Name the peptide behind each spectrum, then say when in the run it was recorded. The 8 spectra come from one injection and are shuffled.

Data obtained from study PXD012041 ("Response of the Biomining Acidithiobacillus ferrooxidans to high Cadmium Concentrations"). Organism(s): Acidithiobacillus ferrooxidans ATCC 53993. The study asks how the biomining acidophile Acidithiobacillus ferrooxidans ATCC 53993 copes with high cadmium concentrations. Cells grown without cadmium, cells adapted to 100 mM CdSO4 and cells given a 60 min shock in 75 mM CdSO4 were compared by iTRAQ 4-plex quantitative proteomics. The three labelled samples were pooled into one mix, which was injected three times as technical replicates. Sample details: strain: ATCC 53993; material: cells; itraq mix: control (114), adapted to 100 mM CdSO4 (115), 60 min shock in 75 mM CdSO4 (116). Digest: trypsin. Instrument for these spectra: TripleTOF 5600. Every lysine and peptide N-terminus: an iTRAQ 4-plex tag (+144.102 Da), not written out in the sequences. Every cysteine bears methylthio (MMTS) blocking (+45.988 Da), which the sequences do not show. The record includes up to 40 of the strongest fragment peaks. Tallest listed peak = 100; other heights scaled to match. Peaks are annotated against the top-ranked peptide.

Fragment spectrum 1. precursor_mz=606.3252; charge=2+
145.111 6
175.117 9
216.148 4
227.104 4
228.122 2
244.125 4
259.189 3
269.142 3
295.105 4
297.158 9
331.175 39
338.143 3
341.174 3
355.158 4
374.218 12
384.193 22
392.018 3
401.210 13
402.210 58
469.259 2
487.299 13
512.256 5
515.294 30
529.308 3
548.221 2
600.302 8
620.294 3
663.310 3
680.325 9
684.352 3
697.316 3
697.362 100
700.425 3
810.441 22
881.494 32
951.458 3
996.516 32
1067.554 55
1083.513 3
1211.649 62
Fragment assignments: 145.111 = tag ion, 175.117 = y1, 216.148 = b1, 227.104 = internal PE, 297.158 = internal PAQ, 331.175 = b2, 355.158 = internal QPE, 374.218 = a3, 384.193 = b3-H2O, 401.210 = y3, 402.210 = b3, 487.299 = a4, 512.256 = y4-NH3, 515.294 = b4, 600.302 = y5, 680.325 = y6-NH3, 697.362 = y6, 810.441 = y7, 881.494 = y8, 996.516 = y9, 1211.649 = precursor
Best candidate: ADALPAQPER (0.99)
Recorded at 39.4 min

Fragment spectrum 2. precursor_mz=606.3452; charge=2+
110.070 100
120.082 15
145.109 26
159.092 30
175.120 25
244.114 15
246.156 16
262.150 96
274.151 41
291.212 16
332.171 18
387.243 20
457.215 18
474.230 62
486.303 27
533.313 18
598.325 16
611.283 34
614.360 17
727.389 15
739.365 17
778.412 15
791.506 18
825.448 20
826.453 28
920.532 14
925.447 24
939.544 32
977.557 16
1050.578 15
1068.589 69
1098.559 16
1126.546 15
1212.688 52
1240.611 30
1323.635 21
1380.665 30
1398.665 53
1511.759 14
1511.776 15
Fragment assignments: 120.082 = imm F, 145.109 = tag ion, 175.120 = y1, 246.156 = a1, 274.151 = b1, 387.243 = b2, 486.303 = b3, 598.325 = y4, 614.360 = b4, 825.448 = y6
Best candidate: EIVQYFLR (0.99)
Recorded at 113.0 min

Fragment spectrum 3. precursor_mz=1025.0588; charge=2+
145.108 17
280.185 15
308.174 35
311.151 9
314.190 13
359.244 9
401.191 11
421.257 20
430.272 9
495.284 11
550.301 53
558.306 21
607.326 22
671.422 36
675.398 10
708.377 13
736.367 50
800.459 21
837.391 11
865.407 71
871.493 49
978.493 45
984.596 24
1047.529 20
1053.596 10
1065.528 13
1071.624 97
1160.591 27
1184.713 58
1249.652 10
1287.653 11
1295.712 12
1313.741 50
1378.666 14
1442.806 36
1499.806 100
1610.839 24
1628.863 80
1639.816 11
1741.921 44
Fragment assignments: 145.108 = tag ion, 308.174 = b1, 359.244 = y3, 421.257 = b2, 430.272 = y4, 550.301 = b3, 607.326 = b4, 671.422 = y6, 736.367 = b5, 800.459 = y7, 865.407 = b6, 871.493 = y8, 978.493 = b7, 984.596 = y9, 1047.529 = b8-H2O, 1053.596 = y10-H2O, 1065.528 = b8, 1071.624 = y10, 1160.591 = b9-H2O, 1184.713 = y11, 1249.652 = b10, 1295.712 = y12-H2O, 1313.741 = y12, 1378.666 = b11, 1442.806 = y13, 1499.806 = y14, 1610.839 = y15-H2O, 1628.863 = y15, 1741.921 = y16
Best candidate: YLEGEEISIAELQAALR (0.99)
Recorded at 156.6 min

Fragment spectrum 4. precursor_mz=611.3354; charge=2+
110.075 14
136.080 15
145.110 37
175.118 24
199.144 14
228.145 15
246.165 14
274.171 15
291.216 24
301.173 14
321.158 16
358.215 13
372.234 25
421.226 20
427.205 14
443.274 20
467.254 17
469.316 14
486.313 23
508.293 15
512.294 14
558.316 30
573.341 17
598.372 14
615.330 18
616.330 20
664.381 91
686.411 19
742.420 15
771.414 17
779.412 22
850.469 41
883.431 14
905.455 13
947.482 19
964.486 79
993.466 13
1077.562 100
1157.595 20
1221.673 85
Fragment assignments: 145.110 = tag ion, 175.118 = y1, 321.158 = y2-NH3, 372.234 = b2, 443.274 = b3, 508.293 = y4, 615.330 = b5, 664.381 = y6, 771.414 = b7, 779.412 = y7, 964.486 = y9, 1221.673 = precursor
Best candidate: INADGVGLYR (0.99)
Recorded at 69.7 min

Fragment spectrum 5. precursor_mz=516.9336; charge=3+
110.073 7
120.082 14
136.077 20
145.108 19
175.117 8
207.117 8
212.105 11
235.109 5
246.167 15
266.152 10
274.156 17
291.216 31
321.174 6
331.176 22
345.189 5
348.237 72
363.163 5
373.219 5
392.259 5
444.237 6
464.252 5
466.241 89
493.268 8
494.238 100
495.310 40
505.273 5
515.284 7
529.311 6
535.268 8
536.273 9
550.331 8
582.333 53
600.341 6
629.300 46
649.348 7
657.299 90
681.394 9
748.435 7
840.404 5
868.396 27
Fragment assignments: 120.082 = imm F, 136.077 = imm Y, 145.108 = tag ion, 212.105 = internal PN, 235.109 = internal SF, 274.156 = b1, 291.216 = y1, 331.176 = b2, 348.237 = y2, 466.241 = a3, 494.238 = b3, 495.310 = y3, 582.333 = y4, 657.299 = b4, 681.394 = y5, 840.404 = a6, 868.396 = b6
Best candidate: EGYYPNVSFGK (0.99)
Recorded at 79.5 min

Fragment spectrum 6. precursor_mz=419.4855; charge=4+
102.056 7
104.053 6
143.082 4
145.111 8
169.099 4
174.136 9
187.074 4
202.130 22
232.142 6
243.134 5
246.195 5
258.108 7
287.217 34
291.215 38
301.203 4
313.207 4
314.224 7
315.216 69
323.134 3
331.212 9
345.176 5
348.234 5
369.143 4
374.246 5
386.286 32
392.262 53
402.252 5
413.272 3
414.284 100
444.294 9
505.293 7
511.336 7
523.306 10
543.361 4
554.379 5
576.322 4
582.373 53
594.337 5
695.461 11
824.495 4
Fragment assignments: 102.056 = imm E, 104.053 = imm M, 143.082 = internal AA, 145.111 = tag ion, 169.099 = internal PA, 174.136 = a1, 202.130 = b1, 243.134 = internal IE, 258.108 = internal AAD, 287.217 = a2, 291.215 = y1, 315.216 = b2, 374.246 = y2-H2O, 386.286 = a3, 392.262 = y2, 414.284 = b3, 505.293 = y3-H2O, 511.336 = b4, 523.306 = y3, 554.379 = a5, 576.322 = y4-H2O, 582.373 = b5, 594.337 = y4, 695.461 = b6, 824.495 = b7
Best candidate: GLVPAIEAADAMTK (0.99)
Recorded at 110.6 min

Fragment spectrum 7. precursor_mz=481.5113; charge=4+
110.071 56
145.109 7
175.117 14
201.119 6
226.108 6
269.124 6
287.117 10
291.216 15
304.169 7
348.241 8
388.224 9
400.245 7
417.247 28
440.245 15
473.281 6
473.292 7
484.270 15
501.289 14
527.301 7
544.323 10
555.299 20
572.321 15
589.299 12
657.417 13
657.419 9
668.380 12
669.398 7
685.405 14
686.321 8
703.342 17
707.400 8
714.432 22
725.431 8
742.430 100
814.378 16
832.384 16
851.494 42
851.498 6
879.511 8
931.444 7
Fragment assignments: 110.071 = imm H, 145.109 = tag ion, 175.117 = y1, 417.247 = y3, 440.245 = b7++, 473.292 = a3, 484.270 = b3-NH3, 501.289 = b3, 555.299 = b4-NH3, 572.321 = b4, 589.299 = y5, 657.417 = a5, 668.380 = b5-NH3, 685.405 = b5, 686.321 = y6-NH3, 703.342 = y6, 714.432 = a6, 742.430 = b6, 814.378 = y7-H2O, 832.384 = y7, 931.444 = y8
Best candidate: AREALGHLVENGDLER (0.99)
Recorded at 69.4 min

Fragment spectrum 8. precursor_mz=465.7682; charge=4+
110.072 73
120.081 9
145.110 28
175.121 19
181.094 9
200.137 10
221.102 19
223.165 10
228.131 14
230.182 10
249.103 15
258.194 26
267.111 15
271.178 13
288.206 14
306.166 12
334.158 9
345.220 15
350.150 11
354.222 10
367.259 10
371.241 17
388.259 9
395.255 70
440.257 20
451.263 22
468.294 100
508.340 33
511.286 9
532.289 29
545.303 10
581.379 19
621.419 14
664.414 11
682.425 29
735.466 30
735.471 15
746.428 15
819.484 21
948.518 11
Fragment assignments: 110.072 = imm H, 145.110 = tag ion, 175.121 = y1, 258.194 = b1, 267.111 = internal EH, 271.178 = y2-NH3, 288.206 = y2, 367.259 = a2, 371.241 = y3-CH4SO, 395.255 = b2, 468.294 = y4-CH4SO, 508.340 = b3, 532.289 = y4, 581.379 = y5-CH4SO, 621.419 = b4, 682.425 = y6-CH4SO, 735.466 = b5, 746.428 = y6, 819.484 = y7-CH4SO
Best candidate: IHIINLEHTLPM[Oxidation]LR (0.99)
Recorded at 115.0 min